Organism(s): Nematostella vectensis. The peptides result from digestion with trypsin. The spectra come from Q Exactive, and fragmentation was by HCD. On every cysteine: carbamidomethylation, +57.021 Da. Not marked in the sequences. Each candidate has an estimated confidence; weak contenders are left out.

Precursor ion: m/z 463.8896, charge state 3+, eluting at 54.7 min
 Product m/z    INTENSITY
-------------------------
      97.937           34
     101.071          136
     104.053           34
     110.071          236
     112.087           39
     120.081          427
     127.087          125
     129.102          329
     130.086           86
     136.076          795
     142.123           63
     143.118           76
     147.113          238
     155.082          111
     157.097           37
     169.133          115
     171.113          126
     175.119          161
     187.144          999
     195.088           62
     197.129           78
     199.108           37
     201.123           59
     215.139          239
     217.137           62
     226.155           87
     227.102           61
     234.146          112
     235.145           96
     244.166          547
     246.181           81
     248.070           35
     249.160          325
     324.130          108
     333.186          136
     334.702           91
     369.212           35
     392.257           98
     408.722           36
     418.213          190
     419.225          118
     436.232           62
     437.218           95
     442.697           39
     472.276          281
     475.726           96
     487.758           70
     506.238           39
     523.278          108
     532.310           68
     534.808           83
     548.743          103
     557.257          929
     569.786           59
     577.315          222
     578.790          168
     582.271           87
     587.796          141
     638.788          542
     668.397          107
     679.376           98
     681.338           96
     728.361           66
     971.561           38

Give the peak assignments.
y1 +R = 175.119, y3 +FN = 436.232, y6^2+ +RNE = 418.213, y7^2+ +D = 475.726, y8^2+ +Y = 557.257, y9^2+ +Y = 638.788, y8-NH3^2+ = 548.743, a2 = 249.160, imm. R-NH3 = 112.087, imm. F = 120.081, imm. Y = 136.076

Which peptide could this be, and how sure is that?
1. LYYDRNEFNR [99%]

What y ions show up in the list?
y1, y3, y6, y7, y8 and y9.

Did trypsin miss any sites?
The enzyme failed to cut after R5, giving a count of 1.

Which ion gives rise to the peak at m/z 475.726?
m/z 475.726 is identified as y7^2+, representing the last 7 residues (DRNEFNR), charge 2+.